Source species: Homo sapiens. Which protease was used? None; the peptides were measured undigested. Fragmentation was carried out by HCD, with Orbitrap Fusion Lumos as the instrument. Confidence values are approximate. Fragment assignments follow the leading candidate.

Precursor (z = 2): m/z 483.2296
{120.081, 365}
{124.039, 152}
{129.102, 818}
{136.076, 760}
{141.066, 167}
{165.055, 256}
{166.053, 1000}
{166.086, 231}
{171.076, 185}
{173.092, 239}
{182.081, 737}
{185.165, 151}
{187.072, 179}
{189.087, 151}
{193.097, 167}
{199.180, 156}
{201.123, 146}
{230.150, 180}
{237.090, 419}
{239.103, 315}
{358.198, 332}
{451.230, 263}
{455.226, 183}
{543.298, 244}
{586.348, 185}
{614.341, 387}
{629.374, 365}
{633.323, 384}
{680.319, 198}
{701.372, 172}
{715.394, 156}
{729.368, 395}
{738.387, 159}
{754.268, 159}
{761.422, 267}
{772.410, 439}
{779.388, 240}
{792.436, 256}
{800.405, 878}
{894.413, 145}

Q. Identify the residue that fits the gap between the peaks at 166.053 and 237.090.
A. Delta = 71.037; match: alanine (A) (residue mass 71.037).

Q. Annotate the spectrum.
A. y1 at 166.05 | y2 at 237.09 | y5 at 680.32 | y6 at 779.39 | y7 at 894.41 | b2 at 187.07 | b6 at 729.37 | b7 at 800.41 | y2-64 at 173.09 | a6 at 701.37 | a7 at 772.41 | precursor-64^2+ at 451.23

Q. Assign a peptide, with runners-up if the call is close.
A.
1. ADVRTWAM[+15.9949] - confident